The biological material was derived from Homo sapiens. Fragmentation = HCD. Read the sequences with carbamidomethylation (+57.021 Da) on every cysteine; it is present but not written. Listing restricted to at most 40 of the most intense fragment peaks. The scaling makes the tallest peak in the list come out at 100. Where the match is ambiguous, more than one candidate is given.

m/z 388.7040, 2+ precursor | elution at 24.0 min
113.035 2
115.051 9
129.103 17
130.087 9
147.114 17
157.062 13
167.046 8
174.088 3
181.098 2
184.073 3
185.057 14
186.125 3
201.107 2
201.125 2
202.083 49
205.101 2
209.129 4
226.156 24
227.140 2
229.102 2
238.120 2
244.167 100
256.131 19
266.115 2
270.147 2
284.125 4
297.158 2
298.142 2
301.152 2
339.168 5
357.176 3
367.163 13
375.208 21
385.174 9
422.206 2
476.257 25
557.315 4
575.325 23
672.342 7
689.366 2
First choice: SNVTMPK [confident, 99%]
Mods: none; Theoretical neutral mass: 775.3898 Da; Share of listed intensity explained: 79%; Bonds covered: 6 of 6; Source protein: Gem-associated protein 2 (GEMIN2, O14893); Species: Homo sapiens
Labelled peaks:
- y1-H2O, 129.103
- y1-NH3, 130.087
- y1, 147.114
- a2, 174.088
- b2-H2O, 184.073
- b2-NH3, 185.057
- int. MP-CO, 201.107
- int. VT, 201.125
- b2, 202.083
- y2-H2O, 226.156
- y2-NH3, 227.140
- int. MP, 229.102
- y2, 244.167
- b3-NH3, 284.125
- b3, 301.152
- y3, 375.208
- b4-NH3, 385.174
- y4, 476.257
- y5-H2O, 557.315
- y5, 575.325
- y6-NH3, 672.342
- y6, 689.366